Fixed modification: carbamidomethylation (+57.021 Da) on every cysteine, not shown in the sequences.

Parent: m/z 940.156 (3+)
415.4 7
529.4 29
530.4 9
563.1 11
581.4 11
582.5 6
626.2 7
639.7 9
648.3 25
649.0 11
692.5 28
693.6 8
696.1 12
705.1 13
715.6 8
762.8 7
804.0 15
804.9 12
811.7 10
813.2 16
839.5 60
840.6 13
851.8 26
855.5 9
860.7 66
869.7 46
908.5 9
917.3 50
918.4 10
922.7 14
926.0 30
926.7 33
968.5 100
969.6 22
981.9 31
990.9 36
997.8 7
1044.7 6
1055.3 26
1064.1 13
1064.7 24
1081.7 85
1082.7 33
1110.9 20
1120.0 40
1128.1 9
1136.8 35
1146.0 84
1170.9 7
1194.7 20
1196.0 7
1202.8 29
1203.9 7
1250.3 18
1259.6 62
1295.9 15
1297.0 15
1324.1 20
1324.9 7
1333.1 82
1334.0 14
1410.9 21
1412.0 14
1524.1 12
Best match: AVHSSVPFIGDNAIDTLLEFYNLFK[Label:13C(6)15N(2)]
How sure: confident
Next best: -
Modified residues: a heavy SILAC label on K25; Chemical formula: C126[13C]6H196N28[15N]2O38; Bonds covered: 14 of 24; Organism: Staphylococcus aureus
Matched peaks: 968.5 (y(7)); 1081.7 (y(8)); 1146.0 (b(21) 2+); 1333.1 (b(24) 2+); 860.7 (b(17)-H2O 2+); 1259.6 (b(23) 2+); 839.5 (y(6)); 869.7 (b(17) 2+); 1120.0 (y(19) 2+); 990.9 (b(19) 2+); 1136.8 (b(21)-H2O 2+); 1082.7 (y(8) isotope); 926.0 (b(18) 2+); 529.4 (y(4)); 1202.8 (b(22) 2+); 692.5 (y(5)); 1055.3 (b(20)-H2O 2+); 648.3 (b(13) 2+ or y(10) 2+); 969.6 (y(7) isotope); 1410.9 (y(11)); 1194.7 (y(9)); 1250.3 (b(23)-H2O 2+); 813.2 (b(16) 2+); 1295.9 (y(10)); 1297.0 (y(10) isotope); 804.0 (b(16)-H2O 2+); 1412.0 (y(11) isotope); 840.6 (y(6) isotope); 705.1 (b(14) 2+); 1064.1 (b(20) 2+); 696.1 (b(14)-H2O 2+); 1524.1 (y(12)); 581.4 (b(6)); 530.4 (y(4) isotope); 693.6 (y(5) isotope); 997.8 (y(17) 2+); 415.4 (y(3))

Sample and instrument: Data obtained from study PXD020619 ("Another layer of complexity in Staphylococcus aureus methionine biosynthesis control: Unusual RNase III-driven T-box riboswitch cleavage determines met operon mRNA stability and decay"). The biological material was derived from Staphylococcus aureus subsp. aureus str. Newman. Recorded for this sample: strain: Newman; material: cells; medium: chemically defined medium without methionine; treatment: methionine addition after methionine deprivation; dose: 10 mM methionine. The protease used was trypsin. MS2 resolution: low (0.5 m/z tolerance).